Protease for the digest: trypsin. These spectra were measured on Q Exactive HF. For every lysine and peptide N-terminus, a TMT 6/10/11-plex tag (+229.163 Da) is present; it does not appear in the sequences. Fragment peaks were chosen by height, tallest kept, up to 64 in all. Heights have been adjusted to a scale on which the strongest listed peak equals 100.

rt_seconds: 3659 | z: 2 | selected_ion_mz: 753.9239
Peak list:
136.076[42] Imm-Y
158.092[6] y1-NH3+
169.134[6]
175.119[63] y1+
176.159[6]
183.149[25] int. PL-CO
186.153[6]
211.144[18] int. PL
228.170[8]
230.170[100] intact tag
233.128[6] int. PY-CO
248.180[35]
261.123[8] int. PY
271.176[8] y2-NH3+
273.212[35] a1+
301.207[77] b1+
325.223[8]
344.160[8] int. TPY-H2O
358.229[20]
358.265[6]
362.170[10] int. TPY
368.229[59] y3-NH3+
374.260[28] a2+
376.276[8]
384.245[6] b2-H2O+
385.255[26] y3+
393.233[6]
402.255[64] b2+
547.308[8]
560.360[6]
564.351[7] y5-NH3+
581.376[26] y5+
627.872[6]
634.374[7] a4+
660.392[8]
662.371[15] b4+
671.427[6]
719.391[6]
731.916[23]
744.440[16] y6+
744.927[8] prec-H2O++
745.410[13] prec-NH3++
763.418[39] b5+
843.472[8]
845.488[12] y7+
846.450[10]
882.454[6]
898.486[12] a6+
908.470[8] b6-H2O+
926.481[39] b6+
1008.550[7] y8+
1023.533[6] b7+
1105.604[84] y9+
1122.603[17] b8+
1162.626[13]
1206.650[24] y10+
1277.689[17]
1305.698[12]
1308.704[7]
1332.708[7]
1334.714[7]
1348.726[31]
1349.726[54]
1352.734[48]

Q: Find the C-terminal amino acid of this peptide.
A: R, that is, arginine.

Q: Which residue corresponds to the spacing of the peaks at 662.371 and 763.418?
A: Difference 101.047, in line with threonine (T) (residue mass 101.048).

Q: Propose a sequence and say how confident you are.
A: ATPYTYPVPLR - 0.99

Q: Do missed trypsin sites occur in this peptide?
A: No site was missed.